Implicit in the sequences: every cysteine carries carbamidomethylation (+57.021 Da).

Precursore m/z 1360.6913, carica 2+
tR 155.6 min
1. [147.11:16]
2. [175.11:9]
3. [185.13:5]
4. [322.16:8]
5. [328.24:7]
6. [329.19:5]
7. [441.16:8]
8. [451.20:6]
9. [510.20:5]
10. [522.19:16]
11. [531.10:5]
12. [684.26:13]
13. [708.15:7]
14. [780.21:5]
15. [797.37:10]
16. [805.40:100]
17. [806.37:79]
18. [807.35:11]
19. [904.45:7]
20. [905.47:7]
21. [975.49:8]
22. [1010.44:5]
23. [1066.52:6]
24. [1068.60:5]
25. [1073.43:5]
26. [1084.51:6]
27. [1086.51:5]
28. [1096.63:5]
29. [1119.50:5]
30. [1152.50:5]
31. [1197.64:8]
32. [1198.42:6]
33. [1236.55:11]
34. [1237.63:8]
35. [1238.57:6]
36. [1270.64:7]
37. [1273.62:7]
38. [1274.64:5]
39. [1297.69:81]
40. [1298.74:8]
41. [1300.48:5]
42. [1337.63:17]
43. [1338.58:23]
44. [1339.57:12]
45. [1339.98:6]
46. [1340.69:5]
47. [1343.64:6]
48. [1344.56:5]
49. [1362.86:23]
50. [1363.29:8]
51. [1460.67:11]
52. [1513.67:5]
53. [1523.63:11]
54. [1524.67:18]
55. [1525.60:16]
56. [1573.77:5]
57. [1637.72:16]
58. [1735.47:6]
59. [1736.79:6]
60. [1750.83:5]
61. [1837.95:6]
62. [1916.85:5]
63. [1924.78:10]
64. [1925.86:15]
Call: AQQLQDISSLLWTNM(+15.99)AVPSVAEFR (prob. 0.99)
Modified residues: oxidation on M15; Elemental formula: C120H190N32O38S; Matched intensity: 34%; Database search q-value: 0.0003; Protein: Midasin (Mdn1, A2ANY6); Protein's organism: Mus musculus; Precursor neutral mass: 2719.368 Da; Order not fixed by the main ion series: A1-Q3, Q5-D6, S8-L10, N14-M15, P18-V20
Explained peaks:
y7: 805.40
y12: 1337.63
y4: 522.19
b6: 684.26
y11: 1236.55
y13: 1523.63
b7: 797.37
y1: 175.11
b4: 441.16
b11: 1197.64
y9: 975.49
y2: 322.16
y11 iso1: 1237.63
b3: 328.24
y8: 904.45
b10: 1084.51
b10-H2O: 1066.52
y3: 451.20
b7-NH3: 780.21

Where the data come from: Material from Mus musculus was analysed. HA immunoprecipitation, on-bead/in-solution tryptic digestion, StageTip cleanup; 50 cm EASY-Spray C18, 190 min gradient on Ultimate 3000 coupled to Orbitrap Fusion Lumos, HCD with ion trap MS2. Enzyme used for proteolysis: trypsin. The instrument was Orbitrap Fusion Lumos, and the fragmentation method was HCD. Fragment masses are of low resolution, good to about 0.5 m/z.